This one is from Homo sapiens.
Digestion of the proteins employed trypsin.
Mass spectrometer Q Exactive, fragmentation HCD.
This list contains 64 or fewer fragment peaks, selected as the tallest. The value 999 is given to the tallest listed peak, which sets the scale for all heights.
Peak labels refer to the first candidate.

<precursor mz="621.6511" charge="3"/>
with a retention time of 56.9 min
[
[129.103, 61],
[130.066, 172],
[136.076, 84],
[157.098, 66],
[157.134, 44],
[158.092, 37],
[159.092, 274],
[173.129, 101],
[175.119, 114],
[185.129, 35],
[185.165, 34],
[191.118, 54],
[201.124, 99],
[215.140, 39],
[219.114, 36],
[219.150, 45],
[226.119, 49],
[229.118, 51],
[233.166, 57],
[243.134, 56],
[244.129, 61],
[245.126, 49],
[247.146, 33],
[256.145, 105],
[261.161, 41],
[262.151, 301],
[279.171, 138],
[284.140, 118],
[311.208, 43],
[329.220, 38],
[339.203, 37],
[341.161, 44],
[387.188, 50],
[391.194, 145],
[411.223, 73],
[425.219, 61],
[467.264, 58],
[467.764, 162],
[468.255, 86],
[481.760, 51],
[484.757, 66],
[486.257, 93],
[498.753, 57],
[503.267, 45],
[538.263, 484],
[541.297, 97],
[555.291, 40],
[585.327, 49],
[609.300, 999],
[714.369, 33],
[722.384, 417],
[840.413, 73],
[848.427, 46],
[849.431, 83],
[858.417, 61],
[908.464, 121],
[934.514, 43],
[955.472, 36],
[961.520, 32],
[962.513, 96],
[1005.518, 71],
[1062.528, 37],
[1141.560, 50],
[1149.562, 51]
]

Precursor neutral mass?
M = (m/z − 1.00728) × 3 = 1861.931 Da.

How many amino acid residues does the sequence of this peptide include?
Peptide length = 17 residues.

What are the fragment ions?
ion	m/z
y1	175.119
y2	262.151
y3	391.194
y4	538.263
y5	609.300
y6	722.384
y7	908.464
y8	1005.518
y8²⁺	503.267
y9	1062.528
y10	1149.562
b2	157.098
b3	244.129
b5	486.257
b6	585.327
b7	714.369
b9	858.417
b10	955.472
b11	1141.560
y1-NH3	158.092
y2-NH3	245.126
b3-H2O	226.119
b4-H2O	339.203
b9-H2O	840.413
a2	129.103
LA-CO internal	157.134
SI-CO internal	173.129
LA internal	185.129
AF-CO internal	191.118
SI internal	201.124
IQ[Deamidated]-CO internal	215.140
AF internal	219.114
Q[Deamidated]V internal	229.118
IQ[Deamidated] internal	243.134
PW-CO internal	256.145
PW internal	284.140
GPW internal	341.161
GSIQ[Deamidated] internal	387.188
Imm-W	159.092

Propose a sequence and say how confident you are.
VGSIQ[Deamidated]VESGPWLAFESR (0.98)

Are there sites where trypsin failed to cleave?
There are none.